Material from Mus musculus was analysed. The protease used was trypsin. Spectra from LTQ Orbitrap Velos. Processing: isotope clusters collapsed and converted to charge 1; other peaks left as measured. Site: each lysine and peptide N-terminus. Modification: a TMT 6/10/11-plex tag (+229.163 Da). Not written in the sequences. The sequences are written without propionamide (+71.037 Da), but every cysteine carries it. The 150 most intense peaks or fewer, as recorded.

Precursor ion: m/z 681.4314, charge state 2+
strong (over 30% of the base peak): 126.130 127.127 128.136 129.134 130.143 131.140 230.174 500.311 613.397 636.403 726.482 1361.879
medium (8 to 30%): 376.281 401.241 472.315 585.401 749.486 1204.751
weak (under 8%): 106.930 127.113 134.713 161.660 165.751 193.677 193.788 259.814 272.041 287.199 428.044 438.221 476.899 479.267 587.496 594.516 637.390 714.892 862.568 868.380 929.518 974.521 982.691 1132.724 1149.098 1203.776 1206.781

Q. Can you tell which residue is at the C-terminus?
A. Lysine [K].

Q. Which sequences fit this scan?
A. GNVIIPYK
Confidence in the match: very high, 98%

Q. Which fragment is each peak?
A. 126.13 reporter, 127.13 reporter, 128.14 reporter, 129.13 reporter, 130.14 reporter, 131.14 reporter, 230.17 cleaved tag, 287.20 b1, 376.28 y1, 401.24 b2, 472.32 a3, 500.31 b3, 585.40 a4, 613.40 b4, 636.40 y3, 726.48 b5, 749.49 y4, 862.57 y5, 1361.88 precursor

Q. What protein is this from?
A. Sodium/calcium exchanger 1 (Slc8a1, P70414), residues 565 to 572; number of other genes with the same peptide: 1.

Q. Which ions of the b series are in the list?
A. b1, b2, b3, b4 and b5.